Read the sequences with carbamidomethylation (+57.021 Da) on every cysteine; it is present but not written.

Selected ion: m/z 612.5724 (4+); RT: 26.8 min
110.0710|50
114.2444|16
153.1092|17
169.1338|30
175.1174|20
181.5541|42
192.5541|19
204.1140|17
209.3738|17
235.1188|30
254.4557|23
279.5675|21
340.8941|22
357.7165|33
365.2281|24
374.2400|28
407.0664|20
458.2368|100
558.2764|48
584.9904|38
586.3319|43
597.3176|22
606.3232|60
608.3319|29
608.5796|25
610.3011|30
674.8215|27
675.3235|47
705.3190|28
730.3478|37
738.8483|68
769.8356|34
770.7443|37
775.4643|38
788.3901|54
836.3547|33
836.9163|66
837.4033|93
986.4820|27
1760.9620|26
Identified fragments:
458.2368 y4
738.8483 y13²⁺
836.9163 y15²⁺
788.3901 y14²⁺
110.0710 imm(H)
558.2764 y15³⁺
586.3319 y5
775.4643 b6
730.3478 y13-NH3²⁺
770.7443 y20³⁺
357.7165 y6²⁺
235.1188 b2
610.3011 y11²⁺
986.4820 y17²⁺
674.8215 y12²⁺
175.1174 y1
Putative peptide: HPLKWLPVQESSTDDKKPGER
P(correct): 99%
PTMs: none | Calculated mass: 2446.2605 Da | Matched intensity: 49% | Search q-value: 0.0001 | From protein: Signal peptidase complex subunit 1 (SPCS1, Q9Y6A9) | Location: 140-160 | Organism: Homo sapiens | Measured neutral mass: 2446.260 Da | Stretches of unproven order: L3-K4, W5-L6, S11-D15, P18-E20

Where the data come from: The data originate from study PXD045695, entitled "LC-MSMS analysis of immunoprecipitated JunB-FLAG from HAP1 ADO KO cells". The biological source of the sample is Homo sapiens. Sample details: strain: HAP1; material: cells; genotype: ADO knockout, transfected with JUNB-FLAG plasmid; health: chronic myelogenous leukemia derived cell line; treatment: non-targeting control siRNA; dose: 25 nM siRNA; medium: IMDM; extract: JUNB-FLAG immunoprecipitation (Flag-Trap), Arg-C digest. How were the spectra acquired? On Orbitrap Eclipse, using HCD.